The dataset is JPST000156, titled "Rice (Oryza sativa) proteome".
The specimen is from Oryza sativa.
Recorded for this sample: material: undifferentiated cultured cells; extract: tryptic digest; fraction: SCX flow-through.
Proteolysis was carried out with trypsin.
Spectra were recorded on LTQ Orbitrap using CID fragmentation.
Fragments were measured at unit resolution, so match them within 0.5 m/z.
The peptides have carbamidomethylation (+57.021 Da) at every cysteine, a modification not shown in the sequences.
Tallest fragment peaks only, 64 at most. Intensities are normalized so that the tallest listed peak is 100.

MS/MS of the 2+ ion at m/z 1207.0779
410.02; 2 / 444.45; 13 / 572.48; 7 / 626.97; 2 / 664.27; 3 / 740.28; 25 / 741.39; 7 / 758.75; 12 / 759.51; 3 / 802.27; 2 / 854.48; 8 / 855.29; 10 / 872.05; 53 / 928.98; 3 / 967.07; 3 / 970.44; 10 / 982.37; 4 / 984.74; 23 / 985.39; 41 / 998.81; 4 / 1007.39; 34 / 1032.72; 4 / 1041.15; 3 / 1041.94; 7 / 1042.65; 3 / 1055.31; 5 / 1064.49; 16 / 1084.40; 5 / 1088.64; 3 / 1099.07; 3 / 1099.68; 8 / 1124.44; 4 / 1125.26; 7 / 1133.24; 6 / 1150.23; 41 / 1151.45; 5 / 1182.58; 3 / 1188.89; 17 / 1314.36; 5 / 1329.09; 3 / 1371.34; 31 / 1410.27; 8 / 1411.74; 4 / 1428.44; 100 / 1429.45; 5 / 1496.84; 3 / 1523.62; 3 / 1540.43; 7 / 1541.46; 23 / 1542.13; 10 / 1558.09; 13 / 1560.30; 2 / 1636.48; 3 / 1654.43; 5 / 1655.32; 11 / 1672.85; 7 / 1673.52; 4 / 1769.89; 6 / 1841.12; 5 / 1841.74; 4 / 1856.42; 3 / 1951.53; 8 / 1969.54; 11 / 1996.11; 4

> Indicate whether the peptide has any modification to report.
Yes. What should be reported: acetylation on the N-terminus.

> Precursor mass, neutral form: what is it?
2412.141 Da; that is (m/z − 1.00728) times 2.

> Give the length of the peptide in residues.
Number of residues: 23.

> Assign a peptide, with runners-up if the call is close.
[Acetyl]-ATANPFDLLGGDDNDDPAQLLAK - 99%

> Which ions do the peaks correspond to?
y4 = 444.45; y7 = 740.28; y9 = 970.44; y10 = 1084.40; y12 = 1314.36; y13 = 1371.34; y14 = 1428.44; y19(2+) = 1007.39; y20(2+) = 1064.49; y22(2+) = 1150.23; b8 = 872.05; b9 = 985.39; b16 = 1673.52; b18 = 1841.74; b19 = 1969.54; y15-H2O = 1523.62; b6-NH3 = 626.97; b15-H2O = 1540.43; b16-H2O = 1655.32; b19-H2O = 1951.53; y8 or b8-NH3 = 855.29; y15 or b15-NH3 = 1541.46; y7 M+1 = 741.39; y14 M+1 = 1429.45